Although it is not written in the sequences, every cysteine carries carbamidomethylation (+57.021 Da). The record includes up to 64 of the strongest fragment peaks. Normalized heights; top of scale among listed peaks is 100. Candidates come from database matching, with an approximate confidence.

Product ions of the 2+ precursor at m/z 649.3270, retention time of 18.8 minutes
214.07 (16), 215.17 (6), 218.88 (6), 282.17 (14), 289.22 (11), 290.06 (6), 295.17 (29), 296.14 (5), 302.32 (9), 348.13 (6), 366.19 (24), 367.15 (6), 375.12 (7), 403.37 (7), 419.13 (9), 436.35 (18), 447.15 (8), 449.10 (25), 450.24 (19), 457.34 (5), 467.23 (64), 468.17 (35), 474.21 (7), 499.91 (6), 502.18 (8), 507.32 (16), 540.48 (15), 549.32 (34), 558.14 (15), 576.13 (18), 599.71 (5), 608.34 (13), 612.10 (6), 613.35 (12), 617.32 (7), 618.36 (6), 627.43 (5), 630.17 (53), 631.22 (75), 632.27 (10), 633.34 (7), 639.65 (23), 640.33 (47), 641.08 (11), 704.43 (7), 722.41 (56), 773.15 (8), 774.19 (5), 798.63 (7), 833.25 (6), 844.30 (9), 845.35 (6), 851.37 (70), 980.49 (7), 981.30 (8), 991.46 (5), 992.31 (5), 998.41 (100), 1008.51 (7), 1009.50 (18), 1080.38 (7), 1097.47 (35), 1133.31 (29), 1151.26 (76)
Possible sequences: {"VTVFENTAM[Oxidation]AAK": "99%"}
Mods: oxidation on M9
Elemental formula: C56H92N14O19S
Calculated monoisotopic mass: 1296.6384 Da
Intensity explained: 45%
Cleavages seen: 9 of 11
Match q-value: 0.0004
Precursor neutral mass: 1296.639 Da
Order not fixed by the main ion series: A10-K12
Peak annotations:
b3-H2O 282.17
y3 289.22
y4-NH3 or a4 419.13
y4 436.35
b4 447.15
y9²⁺ 499.91
y5 507.32
y10-H2O²⁺ 540.48
y10²⁺ 549.32
b5-H2O 558.14
b5 576.13
y11²⁺ 599.71
y6 608.34
precursor-H2O²⁺ 640.33
y7-H2O 704.43
y7 722.41
y8-H2O 833.25
b8-H2O 844.30
y8 851.37
y9-H2O 980.49
b9-H2O 991.46
y9 998.41
b9 1009.50
y10 1097.47

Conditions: Species listed for the study: Acetobacterium wieringae and Anaerotignum neopropionicum DSM 3847. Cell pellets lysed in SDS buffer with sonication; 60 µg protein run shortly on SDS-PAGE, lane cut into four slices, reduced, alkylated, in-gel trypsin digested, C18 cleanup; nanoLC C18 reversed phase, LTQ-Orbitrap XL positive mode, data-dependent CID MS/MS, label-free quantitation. Sample conditions: strain: Acetobacterium wieringae strain JM + Anaerotignum neopropionicum DSM 3847; material: cell pellet; treatment: carbon monoxide with 20 mM acetate; medium: basal medium with 1 mM formate, 0.1 g/L yeast extract, 20 mM acetate, CO/N2/CO2 (50:30:20) headspace; time: day 4; extract: SDS lysate, in-gel trypsin digest; fraction: gel slice 2. Digestion was done with trypsin. Which fragmentation method? CID. Low-resolution MS/MS; allow 0.5 m/z on fragment masses.